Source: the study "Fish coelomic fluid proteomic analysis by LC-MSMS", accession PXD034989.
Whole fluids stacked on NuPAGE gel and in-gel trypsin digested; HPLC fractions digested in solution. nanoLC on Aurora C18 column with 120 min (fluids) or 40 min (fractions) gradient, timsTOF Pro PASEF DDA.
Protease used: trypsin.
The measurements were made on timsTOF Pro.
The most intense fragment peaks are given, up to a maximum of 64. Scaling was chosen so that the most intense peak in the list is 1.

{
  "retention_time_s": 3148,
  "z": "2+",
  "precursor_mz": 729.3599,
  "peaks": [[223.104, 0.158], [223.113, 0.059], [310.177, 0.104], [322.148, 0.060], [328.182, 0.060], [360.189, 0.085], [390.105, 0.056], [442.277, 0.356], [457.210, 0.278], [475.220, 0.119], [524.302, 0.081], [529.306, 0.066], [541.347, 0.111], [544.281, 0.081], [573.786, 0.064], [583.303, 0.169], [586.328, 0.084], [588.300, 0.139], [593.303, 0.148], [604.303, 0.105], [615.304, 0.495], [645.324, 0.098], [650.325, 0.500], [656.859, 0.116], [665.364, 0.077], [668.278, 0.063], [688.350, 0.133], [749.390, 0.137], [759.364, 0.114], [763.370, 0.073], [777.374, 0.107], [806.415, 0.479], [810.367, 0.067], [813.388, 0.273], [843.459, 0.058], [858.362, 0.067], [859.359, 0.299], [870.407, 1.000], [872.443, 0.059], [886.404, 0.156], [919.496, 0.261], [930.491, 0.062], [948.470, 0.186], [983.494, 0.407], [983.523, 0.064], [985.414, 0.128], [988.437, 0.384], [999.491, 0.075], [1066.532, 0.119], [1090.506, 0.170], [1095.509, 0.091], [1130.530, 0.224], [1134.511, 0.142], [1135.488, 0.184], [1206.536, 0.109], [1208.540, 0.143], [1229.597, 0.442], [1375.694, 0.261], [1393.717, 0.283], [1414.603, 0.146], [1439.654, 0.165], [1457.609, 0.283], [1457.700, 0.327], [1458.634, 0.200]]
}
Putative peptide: EVVM(+15.99)LGYGSM(+15.99)IAR
Certainty: 99%
Error: -0.1 ppm
Matched intensity: 55%
Order taken from the database: E1-V2, S9-R13
Annotated peaks:
310.177 → b3-H2O
328.182 → b3
442.277 → y4-CH4SO
457.210 → b4-H2O
475.220 → b4
524.302 → b5-CH4SO
529.306 → y5-CH4SO
583.303 → y11-CH4SO(2+)
586.328 → y6-CH4SO
588.300 → b5
593.303 → y5
615.304 → y11(2+)
645.324 → b6
650.325 → y6
749.390 → y7-CH4SO
806.415 → y8-CH4SO
813.388 → y7
870.407 → y8
919.496 → y9-CH4SO
983.494 → y9
1066.532 → y10-CH4SO
1130.530 → y10
1229.597 → y11
1457.700 → parent